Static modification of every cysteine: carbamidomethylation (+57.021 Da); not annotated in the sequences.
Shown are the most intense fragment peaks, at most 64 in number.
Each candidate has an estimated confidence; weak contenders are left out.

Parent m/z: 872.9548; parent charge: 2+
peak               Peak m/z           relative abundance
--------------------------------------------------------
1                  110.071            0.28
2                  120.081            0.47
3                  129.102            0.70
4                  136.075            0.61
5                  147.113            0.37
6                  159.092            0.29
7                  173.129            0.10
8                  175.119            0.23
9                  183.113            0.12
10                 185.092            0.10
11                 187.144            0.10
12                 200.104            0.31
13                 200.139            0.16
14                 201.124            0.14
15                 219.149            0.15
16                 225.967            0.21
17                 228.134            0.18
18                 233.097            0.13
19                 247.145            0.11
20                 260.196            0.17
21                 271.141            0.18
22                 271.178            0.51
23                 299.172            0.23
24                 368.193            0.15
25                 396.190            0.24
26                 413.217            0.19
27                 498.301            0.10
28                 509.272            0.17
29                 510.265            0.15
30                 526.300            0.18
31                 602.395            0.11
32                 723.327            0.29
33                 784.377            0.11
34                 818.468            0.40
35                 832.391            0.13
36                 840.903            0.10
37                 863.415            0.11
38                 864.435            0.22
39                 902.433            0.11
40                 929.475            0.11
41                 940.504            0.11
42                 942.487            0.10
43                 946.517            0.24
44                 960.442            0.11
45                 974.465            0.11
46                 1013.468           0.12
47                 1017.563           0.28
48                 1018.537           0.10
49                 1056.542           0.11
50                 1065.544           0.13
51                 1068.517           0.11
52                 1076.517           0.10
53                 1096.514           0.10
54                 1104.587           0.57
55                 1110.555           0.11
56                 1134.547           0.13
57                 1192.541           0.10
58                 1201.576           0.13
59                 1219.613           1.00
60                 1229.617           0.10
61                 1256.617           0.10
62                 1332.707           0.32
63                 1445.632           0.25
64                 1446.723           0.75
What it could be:
  AAGVNLDSAQSEASALLK 99%
Elemental formula: C73H125N21O28
Bond coverage: 11 of 17
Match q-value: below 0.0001
Measured neutral mass: 1743.895 Da
Order not fixed by the main ion series: A1-G3, S11-E12, A13-L16
Labelled peaks: [(1219.613, "y12"), (1446.723, "y14"), (129.102, "y1-H2O"), (1104.587, "y11"), (271.178, "a4"), (818.468, "y8"), (147.113, "y1"), (1332.707, "y13"), (200.104, "b3"), (1017.563, "y10"), (946.517, "y9"), (396.190, "b5-NH3"), (299.172, "b4"), (864.435, "precursor-NH3²⁺"), (413.217, "b5"), (526.300, "b6"), (228.134, "int. NL"), (271.141, "int. GVN"), (260.196, "y2"), (509.272, "b6-NH3"), (200.139, "int. NL-CO"), (602.395, "y6")]

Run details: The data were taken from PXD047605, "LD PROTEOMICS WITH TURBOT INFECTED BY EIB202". The biological material was derived from Scophthalmus maximus. Sample conditions: material: liver lipid droplets; time: 48 hours post-injection; treatment: PBS injection (control). The proteins were cleaved with trypsin. Recorded with HCD fragmentation (instrument: Q Exactive HF).